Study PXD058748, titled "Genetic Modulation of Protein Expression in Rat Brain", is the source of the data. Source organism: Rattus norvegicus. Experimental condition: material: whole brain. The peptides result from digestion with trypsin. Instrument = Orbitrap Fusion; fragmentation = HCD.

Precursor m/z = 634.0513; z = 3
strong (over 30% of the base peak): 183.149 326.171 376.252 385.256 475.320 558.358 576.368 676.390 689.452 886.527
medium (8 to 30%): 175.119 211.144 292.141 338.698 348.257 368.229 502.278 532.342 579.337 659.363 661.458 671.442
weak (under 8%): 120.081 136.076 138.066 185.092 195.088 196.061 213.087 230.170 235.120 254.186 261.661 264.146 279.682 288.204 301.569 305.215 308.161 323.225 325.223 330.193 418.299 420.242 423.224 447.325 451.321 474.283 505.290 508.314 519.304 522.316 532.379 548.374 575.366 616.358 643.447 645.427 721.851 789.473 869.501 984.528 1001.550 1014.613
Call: [TMTpro]-AVTIPLDPLPGHPLR (confidence 0.99)
Calculated mass: 1899.1267 Da; Explained intensity: 89%; Residues the ladder does not order: P5-L6
Annotation: [(175.119, "y1+"), (183.149, "int IP-CO"), (185.092, "int DP-CO"), (195.088, "int GH"), (211.144, "int IP"), (213.087, "int DP"), (235.120, "int HP"), (261.661, "y4++"), (288.204, "y2+"), (292.141, "int PGH"), (305.215, "whole tag"), (326.171, "int PLD"), (338.698, "y6++"), (348.257, "a1+"), (368.229, "y3-NH3+"), (376.252, "b1+"), (385.256, "y3+"), (423.224, "int PLDP"), (447.325, "a2+"), (475.320, "b2+"), (502.278, "int PLPGH"), (505.290, "y4-NH3+"), (522.316, "y4+"), (548.374, "a3+"), (558.358, "b3-H2O+"), (576.368, "b3+"), (579.337, "y5+"), (659.363, "y6-NH3+"), (661.458, "a4+"), (671.442, "b4-H2O+"), (676.390, "y6+"), (689.452, "b4+"), (789.473, "y7+"), (869.501, "y8-NH3+"), (886.527, "y8+"), (984.528, "y9-NH3+"), (1001.550, "y9+"), (1014.613, "b7+")]